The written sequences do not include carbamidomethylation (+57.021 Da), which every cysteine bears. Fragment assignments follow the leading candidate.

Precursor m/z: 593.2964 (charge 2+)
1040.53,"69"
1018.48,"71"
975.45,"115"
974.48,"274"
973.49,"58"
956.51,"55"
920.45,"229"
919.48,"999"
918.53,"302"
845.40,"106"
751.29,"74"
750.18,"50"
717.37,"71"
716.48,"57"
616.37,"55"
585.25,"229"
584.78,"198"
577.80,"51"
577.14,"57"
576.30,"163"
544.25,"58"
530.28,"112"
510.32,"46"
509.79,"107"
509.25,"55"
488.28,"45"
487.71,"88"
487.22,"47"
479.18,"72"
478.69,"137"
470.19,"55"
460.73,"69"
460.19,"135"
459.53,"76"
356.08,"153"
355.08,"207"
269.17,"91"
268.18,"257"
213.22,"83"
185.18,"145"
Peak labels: 355.08: y3 +AHK, 716.48: y6 +TME, 973.49: y8 +EQ, 487.71: y8^2, 213.22: b2 +VI, 470.19: b4 +EQ, 956.51: y8-NH3, 185.18: a2, 585.25: p-NH3^2
Ranked matches:
- VIEQTMEAHK: 90%
PTMs: none | Monoisotopic mass: 1184.5860 Da | Error: -6.5 ppm | Share of listed intensity explained: 18% | Bonds covered: 3 of 9 | Observed mass: 1184.578 Da

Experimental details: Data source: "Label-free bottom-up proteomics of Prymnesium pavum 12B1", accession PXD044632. The sample material stems from Prymnesium parvum. Recorded for this sample: strain: 12B1; material: lyophilized cell pellet; extract: tryptic peptides (urea/SDS lysate). Protein cleavage by trypsin. Which instrument and fragmentation? Orbitrap Fusion and CID. The fragment scans are low resolution (about ±0.5 m/z).